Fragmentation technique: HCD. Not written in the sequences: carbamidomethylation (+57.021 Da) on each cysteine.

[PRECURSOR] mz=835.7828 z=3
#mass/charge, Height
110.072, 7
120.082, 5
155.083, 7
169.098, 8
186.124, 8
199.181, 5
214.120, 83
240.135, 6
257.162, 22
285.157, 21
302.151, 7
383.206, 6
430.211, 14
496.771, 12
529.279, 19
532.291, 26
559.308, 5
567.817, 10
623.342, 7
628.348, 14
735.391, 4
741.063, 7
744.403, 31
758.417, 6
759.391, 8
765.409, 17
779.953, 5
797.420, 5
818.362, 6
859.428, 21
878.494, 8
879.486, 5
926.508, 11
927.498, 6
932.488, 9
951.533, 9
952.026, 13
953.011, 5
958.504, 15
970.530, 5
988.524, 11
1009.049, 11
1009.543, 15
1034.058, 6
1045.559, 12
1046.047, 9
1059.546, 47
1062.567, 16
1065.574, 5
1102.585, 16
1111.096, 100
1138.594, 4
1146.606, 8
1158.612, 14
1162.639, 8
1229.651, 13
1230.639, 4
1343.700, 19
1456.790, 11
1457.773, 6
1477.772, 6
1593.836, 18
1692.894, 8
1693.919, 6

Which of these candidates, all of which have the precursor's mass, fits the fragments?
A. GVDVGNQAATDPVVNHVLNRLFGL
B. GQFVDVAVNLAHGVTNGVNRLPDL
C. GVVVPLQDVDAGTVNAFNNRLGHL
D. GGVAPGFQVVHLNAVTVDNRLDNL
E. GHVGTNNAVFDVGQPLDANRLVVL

The peptide is GGVAPGFQVVHLNAVTVDNRLDNL (D). How many b and y ions does each candidate match? 1 for A, 0 for B, 1 for C, 18 for D and 1 for E.

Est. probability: 99%
Ion assignments: 110.072: imm H, 120.082: imm F, 155.083: internal PG, 169.098: internal AP, 186.124: a3, 214.120: b3, 257.162: a4, 285.157: b4, 302.151: internal PGF, 430.211: internal PGFQ, 529.279: internal PGFQV, 628.348: internal PGFQVV, 744.403: y6, 765.409: b16-H2O^2, 797.420: y14^2, 859.428: y7, 958.504: y8, 1034.058: y18^2, 1059.546: y9, 1062.567: y19^2, 1102.585: y20-NH3^2, 1111.096: y20^2, 1146.606: y21^2, 1158.612: y10, 1162.639: b12, 1229.651: y11, 1343.700: y12, 1456.790: y13, 1593.836: y14, 1692.894: y15